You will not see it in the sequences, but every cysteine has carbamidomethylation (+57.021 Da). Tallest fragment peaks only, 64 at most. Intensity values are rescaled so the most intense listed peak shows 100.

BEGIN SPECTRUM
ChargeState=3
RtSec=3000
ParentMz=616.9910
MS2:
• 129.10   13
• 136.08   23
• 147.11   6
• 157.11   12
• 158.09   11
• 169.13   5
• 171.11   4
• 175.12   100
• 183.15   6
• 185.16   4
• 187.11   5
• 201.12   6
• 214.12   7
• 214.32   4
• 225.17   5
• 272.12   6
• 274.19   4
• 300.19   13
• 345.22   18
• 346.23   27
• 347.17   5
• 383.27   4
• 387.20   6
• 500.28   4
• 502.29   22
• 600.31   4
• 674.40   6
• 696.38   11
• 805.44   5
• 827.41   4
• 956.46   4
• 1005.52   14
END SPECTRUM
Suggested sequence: RILYQMAEMGLRPDR
Confidence: highly likely, 90%
Precursor error: +0.7 ppm
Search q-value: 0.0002
Observed mass: 1847.951 Da
Stretches of unproven order: R1-L3, Y4-Q5, A7-E8, M9-R12, P13-D14
Fragment annotation: 175.12: y1 | 387.20: y3 | 383.27: b3 | 674.40: b5 | 805.44: b6 | 1005.52: b8 | 157.11: y1-H2O | 158.09: y1-NH3 | 696.38: y6-NH3 | 827.41: y7-NH3 | 956.46: y8-NH3 | 171.11: int(GL) | 136.08: Y immonium

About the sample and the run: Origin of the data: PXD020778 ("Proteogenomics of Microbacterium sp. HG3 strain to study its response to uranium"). The material is from Microbacterium sp. Digestion protease: trypsin. The spectra were recorded on Q Exactive HF.